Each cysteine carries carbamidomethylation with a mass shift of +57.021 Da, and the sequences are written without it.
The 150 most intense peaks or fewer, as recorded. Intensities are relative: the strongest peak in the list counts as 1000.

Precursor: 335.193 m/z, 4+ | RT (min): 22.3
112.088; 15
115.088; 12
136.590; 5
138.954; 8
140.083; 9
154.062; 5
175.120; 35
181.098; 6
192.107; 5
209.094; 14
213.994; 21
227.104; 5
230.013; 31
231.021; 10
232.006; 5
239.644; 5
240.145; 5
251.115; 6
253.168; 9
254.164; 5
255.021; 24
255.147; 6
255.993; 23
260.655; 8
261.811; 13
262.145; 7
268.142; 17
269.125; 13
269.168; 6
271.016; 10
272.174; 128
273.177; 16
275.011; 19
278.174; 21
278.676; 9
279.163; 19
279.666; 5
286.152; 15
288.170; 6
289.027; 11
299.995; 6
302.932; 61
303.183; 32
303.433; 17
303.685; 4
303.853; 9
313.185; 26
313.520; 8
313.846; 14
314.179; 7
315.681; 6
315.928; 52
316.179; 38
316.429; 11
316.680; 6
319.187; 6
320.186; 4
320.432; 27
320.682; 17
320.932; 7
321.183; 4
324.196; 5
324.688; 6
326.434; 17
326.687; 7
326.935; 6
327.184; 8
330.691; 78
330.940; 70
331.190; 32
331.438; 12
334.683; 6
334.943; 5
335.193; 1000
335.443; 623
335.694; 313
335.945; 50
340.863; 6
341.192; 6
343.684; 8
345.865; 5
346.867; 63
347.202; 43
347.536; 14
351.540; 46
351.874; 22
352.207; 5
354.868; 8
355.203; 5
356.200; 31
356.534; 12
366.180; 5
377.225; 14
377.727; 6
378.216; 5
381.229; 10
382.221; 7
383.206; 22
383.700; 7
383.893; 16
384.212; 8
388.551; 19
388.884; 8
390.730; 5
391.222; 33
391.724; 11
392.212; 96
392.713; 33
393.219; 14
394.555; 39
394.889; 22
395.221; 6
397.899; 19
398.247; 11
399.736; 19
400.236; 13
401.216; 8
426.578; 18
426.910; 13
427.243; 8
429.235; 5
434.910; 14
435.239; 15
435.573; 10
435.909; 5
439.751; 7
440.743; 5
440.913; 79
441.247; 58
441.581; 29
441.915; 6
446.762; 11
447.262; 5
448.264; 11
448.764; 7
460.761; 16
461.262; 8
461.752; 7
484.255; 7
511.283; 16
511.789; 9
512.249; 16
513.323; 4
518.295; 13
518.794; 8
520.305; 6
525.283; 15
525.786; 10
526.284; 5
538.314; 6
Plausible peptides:
- ERLRPEREPR	99%
Modifications: none
Elemental formula: C55H96N22O17
Theoretical neutral mass: 1336.7324 Da
Intensity explained: 73%
Bond coverage: 9 of 9
Source protein: Transcription intermediary factor 1-beta (TRIM28, Q13263)
Species: Homo sapiens
Precursor neutral mass: 1336.743 Da
Fragment assignments:
112.088: immonium R-NH3
136.590: y(2)(2+)
175.120: y(1)
192.107: y(3)-H2O(2+)
209.094: int(PE-H2O)
227.104: int(PE)
254.164: y(2)-H2O
255.147: y(2)-NH3
261.811: y(6)(3+)
262.145: y(6)(3+) 13C
268.142: b(2)-H2O
269.125: b(2)-NH3
269.168: b(4)-H2O(2+)
272.174: y(2)
273.177: y(2) 13C
278.174: b(4)(2+)
278.676: b(4)(2+) 13C
279.163: y(4)(2+)
279.666: y(4)(2+) 13C
286.152: b(2)
302.932: y(9)(4+)
303.183: y(9)(4+) 13C
303.433: y(9)(4+) 13C2
303.685: y(9)(4+) 13C3
313.185: b(7)(3+)
313.520: b(7)(3+) 13C
313.846: y(7)(3+)
314.179: y(7)(3+) 13C
330.691: p-H2O(4+)
330.940: p-NH3(4+)
331.190: p-NH3(4+) 13C
331.438: p-NH3(4+) 13C2
335.193: p(4+)
335.443: p(4+) 13C
335.694: p(4+) 13C2
335.945: p(4+) 13C3
343.684: y(5)(2+)
351.540: y(8)(3+)
351.874: y(8)(3+) 13C
352.207: y(8)(3+) 13C2
356.200: b(8)(3+)
356.534: b(8)(3+) 13C
381.229: b(3)-H2O
382.221: b(6)-H2O(2+)
383.206: y(3)-H2O
383.700: y(6)-NH3(2+)
384.212: y(3)-H2O 13C
388.551: b(9)(3+)
388.884: b(9)(3+) 13C
391.222: b(6)(2+)
391.724: b(6)(2+) 13C
392.212: y(6)(2+)
392.713: y(6)(2+) 13C
401.216: y(3)
460.761: b(7)-NH3(2+)
461.262: b(7)-NH3(2+) 13C
461.752: y(7)-NH3(2+)
512.249: int(PERE)
518.295: y(8)-NH3(2+)
518.794: y(8)-NH3(2+) 13C
525.283: b(8)-NH3(2+)
525.786: b(8)-NH3(2+) 13C
526.284: b(8)-NH3(2+) 13C2
538.314: b(4)-NH3

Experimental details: The biological source of the sample is Homo sapiens. Proteins were subjected to digestion with trypsin. Peptides were fragmented with HCD.